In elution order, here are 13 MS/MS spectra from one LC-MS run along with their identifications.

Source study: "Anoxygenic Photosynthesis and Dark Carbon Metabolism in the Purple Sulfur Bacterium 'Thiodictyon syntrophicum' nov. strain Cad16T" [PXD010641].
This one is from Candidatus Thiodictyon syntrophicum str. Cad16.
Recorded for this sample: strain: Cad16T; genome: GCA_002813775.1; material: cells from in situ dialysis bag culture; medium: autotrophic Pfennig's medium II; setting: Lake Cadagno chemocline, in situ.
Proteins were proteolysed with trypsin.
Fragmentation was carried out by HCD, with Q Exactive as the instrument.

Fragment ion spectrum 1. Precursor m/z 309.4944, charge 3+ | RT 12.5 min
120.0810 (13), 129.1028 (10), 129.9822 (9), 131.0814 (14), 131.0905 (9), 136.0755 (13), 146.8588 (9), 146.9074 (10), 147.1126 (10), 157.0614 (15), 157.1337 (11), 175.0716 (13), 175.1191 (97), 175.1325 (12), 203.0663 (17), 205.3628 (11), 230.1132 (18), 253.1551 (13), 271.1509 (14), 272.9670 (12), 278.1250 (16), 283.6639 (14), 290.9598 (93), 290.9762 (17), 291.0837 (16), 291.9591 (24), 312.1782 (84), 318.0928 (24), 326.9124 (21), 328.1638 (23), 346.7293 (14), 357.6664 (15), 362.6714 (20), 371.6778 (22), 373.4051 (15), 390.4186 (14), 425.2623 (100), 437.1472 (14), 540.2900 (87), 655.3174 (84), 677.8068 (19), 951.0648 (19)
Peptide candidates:
1. LASDDLHR | secure
Fragment matches:
a_2	157.13
internal-SD-CO	175.07
y_1	175.12
internal-SD	203.07
y_2	312.18
internal-SDD	318.09
y_5++	328.16
y_6-H2O++	362.67
y_6++	371.68
y_3	425.26
y_4	540.29
y_5	655.32

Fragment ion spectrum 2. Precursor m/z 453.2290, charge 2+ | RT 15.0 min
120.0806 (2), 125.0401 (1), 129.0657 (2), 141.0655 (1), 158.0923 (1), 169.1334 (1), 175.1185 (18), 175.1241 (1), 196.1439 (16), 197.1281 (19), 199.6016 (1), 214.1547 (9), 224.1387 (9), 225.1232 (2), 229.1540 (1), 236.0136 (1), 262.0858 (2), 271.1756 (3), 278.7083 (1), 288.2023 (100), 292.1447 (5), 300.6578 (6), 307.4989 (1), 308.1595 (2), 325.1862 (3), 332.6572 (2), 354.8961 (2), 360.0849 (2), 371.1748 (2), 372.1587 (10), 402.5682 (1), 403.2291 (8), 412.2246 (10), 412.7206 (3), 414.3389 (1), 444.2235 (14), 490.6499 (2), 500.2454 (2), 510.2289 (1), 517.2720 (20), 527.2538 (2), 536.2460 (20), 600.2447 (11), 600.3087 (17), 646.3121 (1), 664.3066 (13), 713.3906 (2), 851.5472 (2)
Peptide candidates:
1. QLM(+15.99)NDIR | secure
Fragment matches:
y_1-NH3	158.09
y_1	175.12
a_2	214.15
b_2-H2O	224.14
b_2-NH3	225.12
internal-M(+15.99)N	262.09
y_2-NH3	271.18
y_2	288.20
y_5-CH4SO++	300.66
b_3-CH4SO	325.19
y_5++	332.66
b_3-H2O	371.17
b_3-NH3	372.16
y_3	403.23
precursor-H2O++	444.22
y_4-NH3	500.25
y_4	517.27
b_5-H2O	600.24
y_5-CH4SO	600.31
y_5	664.31
y_6-CH4SO	713.39

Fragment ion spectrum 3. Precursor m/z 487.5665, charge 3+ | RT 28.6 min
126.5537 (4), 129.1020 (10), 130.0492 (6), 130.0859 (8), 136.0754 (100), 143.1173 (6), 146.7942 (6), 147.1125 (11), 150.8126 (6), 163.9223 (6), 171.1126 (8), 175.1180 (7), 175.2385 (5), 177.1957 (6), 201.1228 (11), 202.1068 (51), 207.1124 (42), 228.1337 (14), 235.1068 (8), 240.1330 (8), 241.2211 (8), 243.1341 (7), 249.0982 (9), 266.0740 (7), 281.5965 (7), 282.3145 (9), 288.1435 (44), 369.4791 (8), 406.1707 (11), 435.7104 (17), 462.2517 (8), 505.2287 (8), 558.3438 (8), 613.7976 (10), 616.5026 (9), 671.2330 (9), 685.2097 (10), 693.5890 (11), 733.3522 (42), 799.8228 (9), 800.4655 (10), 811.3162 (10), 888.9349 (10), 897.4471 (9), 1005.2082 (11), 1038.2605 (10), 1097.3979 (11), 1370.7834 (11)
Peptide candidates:
1. YALNEHGPETAMK | probable
Fragment matches:
y_1-H2O	129.10
y_1-NH3	130.09
Y immonium	136.08
y_1	147.11
a_2	207.11
b_2	235.11
y_8++	435.71
y_11++	613.80
y_7	733.35

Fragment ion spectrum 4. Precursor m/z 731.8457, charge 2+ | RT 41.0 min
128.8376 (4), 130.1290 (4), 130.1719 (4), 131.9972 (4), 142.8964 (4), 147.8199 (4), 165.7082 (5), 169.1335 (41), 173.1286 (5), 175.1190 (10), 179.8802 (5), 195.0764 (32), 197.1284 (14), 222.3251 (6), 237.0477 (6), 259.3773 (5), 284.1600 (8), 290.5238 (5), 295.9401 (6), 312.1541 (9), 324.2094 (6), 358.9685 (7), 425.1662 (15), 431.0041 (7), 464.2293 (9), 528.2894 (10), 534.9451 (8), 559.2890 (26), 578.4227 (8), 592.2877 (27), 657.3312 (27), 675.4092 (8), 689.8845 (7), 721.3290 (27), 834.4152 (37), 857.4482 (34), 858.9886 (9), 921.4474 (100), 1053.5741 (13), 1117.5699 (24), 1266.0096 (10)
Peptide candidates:
1. ETDPVSLEQAM(+15.99)AR | secure
Fragment matches:
internal-PV-CO	169.13
y_1	175.12
internal-PV	197.13
internal-PVS	284.16
internal-DPV	312.15
b_4-H2O	425.17
y_4	464.23
y_5-CH4SO	528.29
y_10++	559.29
y_5	592.29
y_6-CH4SO	657.33
y_6	721.33
y_7	834.42
y_8-CH4SO	857.45
y_8	921.45
y_10-CH4SO	1053.57
y_10	1117.57

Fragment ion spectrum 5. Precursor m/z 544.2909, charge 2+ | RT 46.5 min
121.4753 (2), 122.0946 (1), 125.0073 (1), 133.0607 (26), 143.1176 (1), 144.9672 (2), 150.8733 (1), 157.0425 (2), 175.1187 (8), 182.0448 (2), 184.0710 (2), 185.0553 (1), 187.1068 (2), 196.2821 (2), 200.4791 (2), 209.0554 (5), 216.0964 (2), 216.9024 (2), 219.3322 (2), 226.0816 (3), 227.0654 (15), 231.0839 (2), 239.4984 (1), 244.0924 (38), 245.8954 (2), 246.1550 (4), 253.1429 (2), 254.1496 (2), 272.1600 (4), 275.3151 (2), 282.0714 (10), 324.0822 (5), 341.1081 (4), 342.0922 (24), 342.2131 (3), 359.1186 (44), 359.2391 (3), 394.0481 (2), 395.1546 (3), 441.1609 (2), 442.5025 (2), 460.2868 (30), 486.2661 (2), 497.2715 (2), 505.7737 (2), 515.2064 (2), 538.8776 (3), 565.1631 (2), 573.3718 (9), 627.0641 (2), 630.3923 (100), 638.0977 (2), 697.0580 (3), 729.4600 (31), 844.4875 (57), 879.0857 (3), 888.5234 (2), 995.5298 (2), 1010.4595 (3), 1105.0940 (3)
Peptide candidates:
1. DQDVGITIAR | secure
Fragment matches:
y_1	175.12
a_2	216.10
b_2-H2O	226.08
b_2-NH3	227.07
b_2	244.09
y_2	246.16
internal-GIT-H2O	254.15
internal-GIT	272.16
b_3-H2O	341.11
b_3-NH3	342.09
y_3-NH3	342.21
b_3	359.12
y_3	359.24
b_4-NH3	441.16
y_4	460.29
b_5	515.21
y_5	573.37
y_6	630.39
y_7	729.46
y_8	844.49

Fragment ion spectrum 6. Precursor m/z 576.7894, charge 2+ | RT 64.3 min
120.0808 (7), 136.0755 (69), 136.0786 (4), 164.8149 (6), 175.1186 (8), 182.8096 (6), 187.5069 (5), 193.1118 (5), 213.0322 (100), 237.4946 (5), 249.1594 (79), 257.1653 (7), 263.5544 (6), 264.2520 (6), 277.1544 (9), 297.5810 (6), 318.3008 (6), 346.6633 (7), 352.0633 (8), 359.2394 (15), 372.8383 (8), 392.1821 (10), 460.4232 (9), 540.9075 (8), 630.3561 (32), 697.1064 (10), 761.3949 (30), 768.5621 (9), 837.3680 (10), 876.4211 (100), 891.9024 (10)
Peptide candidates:
1. YLDMGVDALR | secure
Fragment matches:
Y immonium	136.08
y_1	175.12
a_2	249.16
b_2	277.15
y_3	359.24
b_3	392.18
y_6	630.36
y_7	761.39
y_8	876.42

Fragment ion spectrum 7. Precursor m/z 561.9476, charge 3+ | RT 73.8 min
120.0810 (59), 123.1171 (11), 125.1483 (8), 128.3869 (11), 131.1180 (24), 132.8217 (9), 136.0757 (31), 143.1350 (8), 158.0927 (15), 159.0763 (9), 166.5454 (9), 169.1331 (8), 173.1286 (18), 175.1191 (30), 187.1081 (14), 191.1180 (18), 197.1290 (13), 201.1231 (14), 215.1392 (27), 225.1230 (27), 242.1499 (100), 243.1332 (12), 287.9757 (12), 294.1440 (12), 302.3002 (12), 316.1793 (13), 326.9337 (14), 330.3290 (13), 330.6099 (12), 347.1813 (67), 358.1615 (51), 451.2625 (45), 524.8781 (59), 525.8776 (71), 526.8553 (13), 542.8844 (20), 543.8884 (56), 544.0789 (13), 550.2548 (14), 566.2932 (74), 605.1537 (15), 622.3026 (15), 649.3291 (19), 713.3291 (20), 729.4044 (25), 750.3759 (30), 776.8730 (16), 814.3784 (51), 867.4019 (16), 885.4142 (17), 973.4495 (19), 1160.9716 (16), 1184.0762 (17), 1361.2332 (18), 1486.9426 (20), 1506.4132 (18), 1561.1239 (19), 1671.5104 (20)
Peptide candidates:
1. LQIEDLSATM(+15.99)DLYR | secure
Fragment matches:
Y immonium	136.08
y_1-NH3	158.09
y_1	175.12
b_2-NH3	225.12
b_2	242.15
internal-IED	358.16
y_3	451.26
y_4	566.29
y_5-CH4SO	649.33
y_5	713.33
y_6-CH4SO	750.38
y_13-H2O++	776.87
y_6	814.38
y_7-H2O	867.40
y_7	885.41

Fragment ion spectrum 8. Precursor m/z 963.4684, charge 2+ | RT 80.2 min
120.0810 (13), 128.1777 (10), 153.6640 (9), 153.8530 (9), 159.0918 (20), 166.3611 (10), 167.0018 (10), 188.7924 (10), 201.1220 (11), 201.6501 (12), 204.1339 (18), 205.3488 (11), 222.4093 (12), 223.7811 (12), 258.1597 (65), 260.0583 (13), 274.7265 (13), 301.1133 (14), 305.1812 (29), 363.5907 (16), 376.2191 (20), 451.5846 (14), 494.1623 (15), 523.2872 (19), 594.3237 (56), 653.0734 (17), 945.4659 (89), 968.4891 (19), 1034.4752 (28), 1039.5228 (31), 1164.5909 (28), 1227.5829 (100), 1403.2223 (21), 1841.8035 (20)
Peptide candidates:
1. WVENGIGMAGM(+15.99)GIAFATGK | probable
Fragment matches:
F immonium	120.08
W immonium	159.09
y_2	204.13
a_2	258.16
internal-ENG	301.11
y_3	305.18
y_4	376.22
y_5	523.29
y_6	594.32
y_10	968.49
y_11	1039.52
y_13	1227.58

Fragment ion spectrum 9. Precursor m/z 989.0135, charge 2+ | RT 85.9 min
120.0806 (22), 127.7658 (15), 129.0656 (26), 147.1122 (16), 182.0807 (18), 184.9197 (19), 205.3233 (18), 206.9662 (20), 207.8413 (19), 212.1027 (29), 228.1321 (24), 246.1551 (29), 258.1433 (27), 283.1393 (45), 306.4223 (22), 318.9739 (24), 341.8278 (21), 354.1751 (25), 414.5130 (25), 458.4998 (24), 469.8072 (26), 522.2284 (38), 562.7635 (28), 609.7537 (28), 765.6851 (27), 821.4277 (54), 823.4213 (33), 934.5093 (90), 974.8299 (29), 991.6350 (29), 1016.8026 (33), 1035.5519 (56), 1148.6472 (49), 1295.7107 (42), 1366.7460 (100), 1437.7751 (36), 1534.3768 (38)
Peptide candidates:
1. EQPNAAAFLTLGQVYQAR | probable
Fragment matches:
F immonium	120.08
internal-PN	212.10
internal-QV	228.13
y_2	246.16
internal-PNA	283.14
internal-PNAA	354.18
b_5-H2O	522.23
y_7	821.43
y_8	934.51
y_9	1035.55
y_10	1148.65
y_11	1295.71
y_12	1366.75
y_13	1437.78

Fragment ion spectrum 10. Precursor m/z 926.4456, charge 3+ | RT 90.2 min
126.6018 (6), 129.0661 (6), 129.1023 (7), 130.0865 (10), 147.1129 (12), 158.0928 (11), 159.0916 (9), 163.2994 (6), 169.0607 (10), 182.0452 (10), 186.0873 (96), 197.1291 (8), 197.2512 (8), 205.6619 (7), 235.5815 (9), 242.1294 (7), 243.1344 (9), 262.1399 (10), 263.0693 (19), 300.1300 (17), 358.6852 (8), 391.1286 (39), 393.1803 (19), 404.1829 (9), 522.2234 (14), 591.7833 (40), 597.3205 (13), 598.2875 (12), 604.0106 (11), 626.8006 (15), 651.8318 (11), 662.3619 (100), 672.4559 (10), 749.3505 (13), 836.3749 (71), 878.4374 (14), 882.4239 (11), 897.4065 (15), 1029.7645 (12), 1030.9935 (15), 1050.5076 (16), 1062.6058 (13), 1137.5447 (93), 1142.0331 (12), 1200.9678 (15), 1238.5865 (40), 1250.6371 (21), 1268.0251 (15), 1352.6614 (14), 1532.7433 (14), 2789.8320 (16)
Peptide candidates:
1. NANPDGSLQANVASSTISTLSNLEMDK | probable
Fragment matches:
y_1-H2O	129.10
y_1-NH3	130.09
y_1	147.11
a_2	158.09
b_2-NH3	169.06
b_2	186.09
internal-LE	243.13
y_2	262.14
b_3	300.13
y_3	393.18
y_4	522.22
internal-PDGSLQ	598.29
y_6	749.35
y_7	836.37
b_9	897.41
y_9	1050.51
y_10	1137.54
y_11	1250.64

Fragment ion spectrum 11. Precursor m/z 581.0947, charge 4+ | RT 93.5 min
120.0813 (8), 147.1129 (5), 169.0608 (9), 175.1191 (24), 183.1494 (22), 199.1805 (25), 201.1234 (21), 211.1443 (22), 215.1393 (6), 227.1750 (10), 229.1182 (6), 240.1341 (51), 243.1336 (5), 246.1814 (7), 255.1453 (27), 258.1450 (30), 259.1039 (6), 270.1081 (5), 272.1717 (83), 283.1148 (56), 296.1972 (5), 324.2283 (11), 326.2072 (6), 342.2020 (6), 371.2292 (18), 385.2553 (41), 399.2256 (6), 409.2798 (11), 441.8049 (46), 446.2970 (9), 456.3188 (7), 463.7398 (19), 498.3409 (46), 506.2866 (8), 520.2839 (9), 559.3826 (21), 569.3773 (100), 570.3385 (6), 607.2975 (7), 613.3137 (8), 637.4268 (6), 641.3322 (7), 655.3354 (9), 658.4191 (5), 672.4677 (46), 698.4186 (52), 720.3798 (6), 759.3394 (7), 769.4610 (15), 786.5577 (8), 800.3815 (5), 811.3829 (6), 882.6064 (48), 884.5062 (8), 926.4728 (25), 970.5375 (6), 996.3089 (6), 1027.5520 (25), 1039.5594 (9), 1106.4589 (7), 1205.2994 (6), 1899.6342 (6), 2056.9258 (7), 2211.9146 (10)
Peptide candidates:
1. KVDHGFEILEGTLPLLITVVK | secure
Fragment matches:
F immonium	120.08
y_1	147.11
b_2-NH3	211.14
y_4-NH3++	215.14
y_2	246.18
internal-LPL	324.23
y_8++	441.80
y_4	446.30
b_8++	463.74
b_9++	520.28
y_5	559.38
b_11++	613.31
internal-PLLITV	637.43
y_6	672.47
b_13++	720.38
y_8	882.61
b_8	926.47
b_9	1039.56
Likely interfering peptide: GSILLDLGSNAEALIPR, 3+, precursor 580.33. Ions: y_1 175.12, b_3 258.15, y_2 272.17, b_4 371.23, y_3 385.26, y_4 498.34, y_5 569.38, y_6 698.42, y_7 769.46, y_9 970.54, y_10 1027.55

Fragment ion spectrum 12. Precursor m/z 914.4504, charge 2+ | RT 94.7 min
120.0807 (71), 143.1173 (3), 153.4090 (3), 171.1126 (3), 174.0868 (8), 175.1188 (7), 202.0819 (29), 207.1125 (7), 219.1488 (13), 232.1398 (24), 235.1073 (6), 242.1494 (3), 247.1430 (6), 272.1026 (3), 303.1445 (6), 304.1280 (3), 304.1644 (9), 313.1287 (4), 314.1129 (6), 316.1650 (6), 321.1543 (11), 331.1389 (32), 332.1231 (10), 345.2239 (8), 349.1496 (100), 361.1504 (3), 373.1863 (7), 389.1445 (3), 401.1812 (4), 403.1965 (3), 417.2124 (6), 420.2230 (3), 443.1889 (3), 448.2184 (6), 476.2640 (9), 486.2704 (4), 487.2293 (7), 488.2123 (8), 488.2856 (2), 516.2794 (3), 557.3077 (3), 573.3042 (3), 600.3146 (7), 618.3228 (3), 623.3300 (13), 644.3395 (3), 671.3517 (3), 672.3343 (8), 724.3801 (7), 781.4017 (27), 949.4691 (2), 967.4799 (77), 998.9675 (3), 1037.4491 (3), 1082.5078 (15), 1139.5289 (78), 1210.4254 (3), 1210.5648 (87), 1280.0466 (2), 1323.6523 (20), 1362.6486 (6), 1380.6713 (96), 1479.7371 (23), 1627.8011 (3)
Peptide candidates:
1. NSFVGLAGDWGTFMLGR | secure
Fragment matches:
F immonium	120.08
internal-GL-CO	143.12
internal-GL	171.11
a_2	174.09
y_1	175.12
b_2	202.08
internal-SF-CO	207.11
internal-FV-CO	219.15
y_2	232.14
internal-SF	235.11
internal-GLA	242.15
internal-FV	247.14
internal-FVG	304.16
a_3	321.15
b_3-H2O	331.14
b_3-NH3	332.12
y_3	345.22
b_3	349.15
a_4	420.22
b_4	448.22
y_4	476.26
b_5-H2O	487.23
b_5-NH3	488.21
b_6-H2O	600.31
b_6	618.32
y_5	623.33
b_7-H2O	671.35
b_7-NH3	672.33
y_6	724.38
y_7	781.40
y_8-H2O	949.47
y_8	967.48
y_9	1082.51
y_10	1139.53
y_11	1210.56
y_12	1323.65
y_13-H2O	1362.65
y_13	1380.67
y_14	1479.74

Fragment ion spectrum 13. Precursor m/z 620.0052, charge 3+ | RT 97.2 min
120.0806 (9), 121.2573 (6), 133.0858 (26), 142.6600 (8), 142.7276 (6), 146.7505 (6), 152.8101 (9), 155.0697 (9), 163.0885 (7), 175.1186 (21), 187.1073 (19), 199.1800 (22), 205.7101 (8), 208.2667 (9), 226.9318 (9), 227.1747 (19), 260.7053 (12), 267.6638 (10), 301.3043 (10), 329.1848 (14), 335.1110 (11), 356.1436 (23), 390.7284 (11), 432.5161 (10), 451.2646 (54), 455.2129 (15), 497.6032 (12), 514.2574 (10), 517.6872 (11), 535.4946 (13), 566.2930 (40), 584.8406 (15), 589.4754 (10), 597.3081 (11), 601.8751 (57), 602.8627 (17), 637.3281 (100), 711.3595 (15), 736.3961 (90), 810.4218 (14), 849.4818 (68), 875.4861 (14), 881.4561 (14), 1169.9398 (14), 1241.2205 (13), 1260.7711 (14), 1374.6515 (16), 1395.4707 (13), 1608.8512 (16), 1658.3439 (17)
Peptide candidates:
1. LIEPEEVAQLVADIYR | secure
Fragment matches:
y_1	175.12
a_2	199.18
b_2	227.17
internal-EPE	356.14
y_3	451.26
internal-PEEV	455.21
y_4	566.29
y_5	637.33
b_6	711.36
y_6	736.40
b_7	810.42
y_7	849.48
b_8	881.46